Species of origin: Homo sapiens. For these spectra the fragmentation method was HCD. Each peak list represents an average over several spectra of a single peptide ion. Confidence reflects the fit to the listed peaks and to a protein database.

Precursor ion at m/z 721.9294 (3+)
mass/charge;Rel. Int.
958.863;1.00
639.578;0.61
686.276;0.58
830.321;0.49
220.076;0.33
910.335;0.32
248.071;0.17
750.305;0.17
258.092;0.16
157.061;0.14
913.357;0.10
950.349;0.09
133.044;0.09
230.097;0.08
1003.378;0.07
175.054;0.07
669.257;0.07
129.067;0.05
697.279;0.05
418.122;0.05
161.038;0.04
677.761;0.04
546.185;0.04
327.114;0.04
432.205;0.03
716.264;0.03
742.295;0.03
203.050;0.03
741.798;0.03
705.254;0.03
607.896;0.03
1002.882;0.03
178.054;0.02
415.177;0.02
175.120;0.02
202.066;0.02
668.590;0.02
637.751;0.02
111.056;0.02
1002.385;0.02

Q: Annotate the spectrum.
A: [(175.12, "y1 +R"), (697.28, "y5"), (637.75, "y9++"), (686.28, "y10++ +P"), (750.31, "y11++ +Q"), (830.32, "y12++ +C(cam)"), (910.34, "y13++ +C(cam)"), (958.86, "y14++ +P"), (639.58, "y14+++"), (1002.39, "y15++ +S"), (668.59, "y15+++"), (248.07, "b2 +C(cam)S"), (677.76, "y10-NH3++"), (741.80, "y11-NH3++"), (950.35, "y14-NH3++"), (327.11, "b3-H2O"), (133.04, "a1"), (220.08, "a2"), (230.10, "int PC(cam)-CO"), (258.09, "int PC(cam)"), (418.12, "int PC(cam)C(cam)"), (546.19, "int PC(cam)C(cam)Q"), (742.30, "y11-NH3++ M+1"), (1002.88, "y15++ M+1")]

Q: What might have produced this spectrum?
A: C(cam)SPC(cam)C(cam)QPTC(cam)C(cam)RTTC(cam)C(cam)R [firm, 99%]